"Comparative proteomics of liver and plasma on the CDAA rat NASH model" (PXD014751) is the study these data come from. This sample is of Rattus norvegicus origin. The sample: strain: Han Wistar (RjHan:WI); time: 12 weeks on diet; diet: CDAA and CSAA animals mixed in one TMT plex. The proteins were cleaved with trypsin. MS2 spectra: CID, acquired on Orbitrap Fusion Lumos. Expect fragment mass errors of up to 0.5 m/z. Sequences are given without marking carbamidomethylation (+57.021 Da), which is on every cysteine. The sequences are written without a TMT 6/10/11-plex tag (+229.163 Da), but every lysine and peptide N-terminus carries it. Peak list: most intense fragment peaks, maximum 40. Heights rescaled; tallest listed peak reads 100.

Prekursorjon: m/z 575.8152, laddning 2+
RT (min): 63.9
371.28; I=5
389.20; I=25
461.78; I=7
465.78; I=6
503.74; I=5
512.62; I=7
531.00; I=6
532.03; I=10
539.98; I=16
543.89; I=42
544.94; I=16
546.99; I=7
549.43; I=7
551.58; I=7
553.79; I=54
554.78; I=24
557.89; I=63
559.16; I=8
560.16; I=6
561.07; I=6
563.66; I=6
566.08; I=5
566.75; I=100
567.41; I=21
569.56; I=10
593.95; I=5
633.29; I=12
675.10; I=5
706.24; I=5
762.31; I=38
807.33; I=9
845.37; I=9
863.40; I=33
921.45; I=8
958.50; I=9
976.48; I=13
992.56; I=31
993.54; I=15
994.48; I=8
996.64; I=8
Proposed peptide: NTSTETLR [very strong, 99%]
Formula: C44[13C]4H84N13[15N]O18; Calculated monoisotopic mass: 1149.6193 Da; Precursor mass error: -3.0 ppm; Intensity explained: 38%; Bond coverage: 6 of 7; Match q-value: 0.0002; Source protein: DALR anticodon-binding domain-containing protein 3 (Dalrd3, Q641Y9)
Fragment matches: 371.28 y3-H2O, 389.20 y3, 566.75 p-H2O++, 633.29 b4, 706.24 y6, 762.31 b5, 807.33 y7, 845.37 b6-H2O, 863.40 b6, 958.50 b7-H2O, 976.48 b7